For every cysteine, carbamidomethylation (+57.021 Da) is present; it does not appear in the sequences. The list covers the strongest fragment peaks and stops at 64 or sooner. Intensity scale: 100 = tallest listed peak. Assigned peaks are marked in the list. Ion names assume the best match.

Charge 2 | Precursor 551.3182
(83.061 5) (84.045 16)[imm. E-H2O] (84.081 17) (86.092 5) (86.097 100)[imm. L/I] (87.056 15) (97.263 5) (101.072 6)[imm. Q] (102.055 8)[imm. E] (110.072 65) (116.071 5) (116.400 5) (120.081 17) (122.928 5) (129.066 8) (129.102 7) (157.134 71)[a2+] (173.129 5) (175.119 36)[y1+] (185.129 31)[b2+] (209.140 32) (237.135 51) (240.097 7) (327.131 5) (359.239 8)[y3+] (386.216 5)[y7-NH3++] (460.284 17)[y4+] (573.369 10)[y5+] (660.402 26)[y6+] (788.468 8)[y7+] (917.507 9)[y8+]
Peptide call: ALEQSLTALR, probability 0.99
Modifications: none
Molecular formula: C47H84N14O16
Precursor mass error: +2.6 ppm
Intensity explained: 58%
Backbone bonds with an ion: 7 of 9
Measured neutral mass: 1100.622 Da
Order not fixed by the main ion series: A1-L2, A8-L9

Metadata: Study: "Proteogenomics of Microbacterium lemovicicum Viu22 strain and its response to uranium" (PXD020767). The sample under study is from Microbacterium sp. LEw-1055. Recorded for this sample: strain: Viu22. Digestion was done with trypsin. The measurements were made on Q Exactive HF.